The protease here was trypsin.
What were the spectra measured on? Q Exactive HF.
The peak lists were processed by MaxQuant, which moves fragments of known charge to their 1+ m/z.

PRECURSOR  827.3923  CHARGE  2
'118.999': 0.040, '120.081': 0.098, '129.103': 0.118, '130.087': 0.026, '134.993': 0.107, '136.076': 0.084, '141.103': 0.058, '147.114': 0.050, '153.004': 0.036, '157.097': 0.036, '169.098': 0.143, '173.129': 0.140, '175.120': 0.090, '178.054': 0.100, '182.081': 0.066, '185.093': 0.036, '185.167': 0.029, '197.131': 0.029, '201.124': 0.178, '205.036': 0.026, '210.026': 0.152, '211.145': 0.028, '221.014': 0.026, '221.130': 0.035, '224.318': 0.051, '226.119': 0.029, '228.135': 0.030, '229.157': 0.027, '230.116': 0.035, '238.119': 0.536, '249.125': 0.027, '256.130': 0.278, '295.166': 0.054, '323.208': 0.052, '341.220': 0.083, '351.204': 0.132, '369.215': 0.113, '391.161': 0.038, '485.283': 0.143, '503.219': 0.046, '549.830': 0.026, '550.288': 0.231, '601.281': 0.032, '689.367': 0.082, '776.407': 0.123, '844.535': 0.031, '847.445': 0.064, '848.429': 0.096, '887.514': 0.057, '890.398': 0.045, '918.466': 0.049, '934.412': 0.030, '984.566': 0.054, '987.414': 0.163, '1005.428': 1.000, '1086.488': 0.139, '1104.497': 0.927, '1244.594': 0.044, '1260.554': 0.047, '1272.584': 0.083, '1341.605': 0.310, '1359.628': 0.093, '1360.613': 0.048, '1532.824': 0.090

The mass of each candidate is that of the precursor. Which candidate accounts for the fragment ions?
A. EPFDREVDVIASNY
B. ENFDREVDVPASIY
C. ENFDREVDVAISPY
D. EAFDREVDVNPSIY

ENFDREVDVPASIY, choice B.

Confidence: 0.99
Fragment matches: 120.081 = imm. F | 136.076 = imm. Y | 141.103 = internal PA-CO | 169.098 = internal PA | 173.129 = internal SI-CO | 182.081 = y_1 | 197.131 = internal VP | 201.124 = internal SI | 238.119 = internal PAS-H2O | 256.130 = internal PAS | 295.166 = y_2 | 369.215 = internal PASI | 391.161 = b_3 | 503.219 = b_8(2+) | 550.288 = y_5 | 601.281 = b_10(2+) | 890.398 = b_7 | 987.414 = b_8-H2O | 1005.428 = b_8 | 1086.488 = b_9-H2O | 1104.497 = b_9 | 1244.594 = a_11 | 1272.584 = b_11 | 1341.605 = b_12-H2O | 1359.628 = b_12